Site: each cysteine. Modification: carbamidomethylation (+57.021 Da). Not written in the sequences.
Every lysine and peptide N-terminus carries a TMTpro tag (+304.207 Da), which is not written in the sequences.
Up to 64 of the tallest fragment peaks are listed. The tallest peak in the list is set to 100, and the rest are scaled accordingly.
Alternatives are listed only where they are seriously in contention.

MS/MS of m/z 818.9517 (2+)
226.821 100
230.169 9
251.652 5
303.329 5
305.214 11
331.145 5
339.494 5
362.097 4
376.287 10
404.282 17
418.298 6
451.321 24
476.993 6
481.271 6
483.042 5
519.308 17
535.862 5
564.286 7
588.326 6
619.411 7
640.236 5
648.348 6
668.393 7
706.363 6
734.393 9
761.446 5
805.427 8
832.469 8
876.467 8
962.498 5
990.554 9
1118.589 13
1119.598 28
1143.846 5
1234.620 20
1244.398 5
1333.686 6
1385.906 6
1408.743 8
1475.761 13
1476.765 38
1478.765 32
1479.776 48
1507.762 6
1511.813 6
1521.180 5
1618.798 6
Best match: VDELAAGIGAFGGR
Reliability: 95%
PTMs: only the fixed ones; Chemical formula: C66[13C]7H118N18[15N]2O22; Precursor mass error: -1.0 ppm; Share of listed intensity explained: 20%; Protein: Zinc protease (Bd3869, Q6MGQ5); Location: 526-539; Precursor neutral mass: 1635.889 Da
Peak labels: 564.29: y6, 734.39: y8, 805.43: y9, 876.47: y10, 1118.59: y12, 404.28: b1, 519.31: b2, 648.35: b3, 832.47: b5, 376.29: a1, 305.21: tag ion

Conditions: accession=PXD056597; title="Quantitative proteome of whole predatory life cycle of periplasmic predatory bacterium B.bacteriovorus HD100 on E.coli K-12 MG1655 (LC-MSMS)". This sample is of Bdellovibrio bacteriovorus HD100 origin. The sample: strain: HD100 and K-12 MG1655; material: cell pellet; genotype: wild type; medium: Ca/HEPES buffer. Protease: trypsin. The mass spectrometer used for acquisition was Orbitrap Fusion Lumos.